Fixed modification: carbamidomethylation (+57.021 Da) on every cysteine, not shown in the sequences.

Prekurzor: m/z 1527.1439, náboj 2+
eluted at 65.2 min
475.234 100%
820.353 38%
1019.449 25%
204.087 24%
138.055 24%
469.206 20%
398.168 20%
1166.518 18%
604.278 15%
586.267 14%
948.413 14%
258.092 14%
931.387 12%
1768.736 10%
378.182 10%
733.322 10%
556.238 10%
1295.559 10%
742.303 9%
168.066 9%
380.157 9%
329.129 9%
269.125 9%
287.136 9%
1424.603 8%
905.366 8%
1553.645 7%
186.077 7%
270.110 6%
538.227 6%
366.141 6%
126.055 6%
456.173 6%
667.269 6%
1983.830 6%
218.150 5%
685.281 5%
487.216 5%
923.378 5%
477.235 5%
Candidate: EGTQASEGYFSQSQEEEFAQSEEPCAK
Probability: 99%
Runners-up: none found
Mods: only the fixed ones; Elemental formula: C127H185N33O53S; Monoisotopic mass: 3052.2516 Da; Mass error: +7.1 ppm; Explained intensity: 80%; Bonds covered: 16 of 26; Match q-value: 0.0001; Taxon: Mus musculus; Measured neutral mass: 3052.273 Da; Stretches of unproven order: E1-A5, S6-Y9, S11-Q12, S13-Q14, A26-K27
Fragment annotation:
y2+: 218.150
int(PC): 258.092
int(GTQ-H2O): 269.125
b3-H2O+: 270.110
int(GTQ): 287.136
int(PCA): 329.129
y3+: 378.182
b4-H2O+: 398.168
b5-H2O+: 469.206
y4+: 475.234
b5+: 487.216
b6-H2O+: 556.238
y5-H2O+: 586.267
y5+: 604.278
b7-H2O+: 685.281
y6+: 733.322
b8-H2O+: 742.303
y7+: 820.353
b9-H2O+: 905.366
b9+: 923.378
y8-NH3+: 931.387
y8+: 948.413
y9+: 1019.449
y10+: 1166.518
y11+: 1295.559
y12+: 1424.603
y13+: 1553.645
y15+: 1768.736
y17+: 1983.830

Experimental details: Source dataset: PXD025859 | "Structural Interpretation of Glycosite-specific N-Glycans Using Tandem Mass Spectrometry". The sample: organism: Mus musculus; material: brain; treatment: untreated; extract: MAX glycopeptide enrichment. Peptides were generated by digestion with trypsin. These are HCD spectra acquired on Orbitrap Fusion Lumos.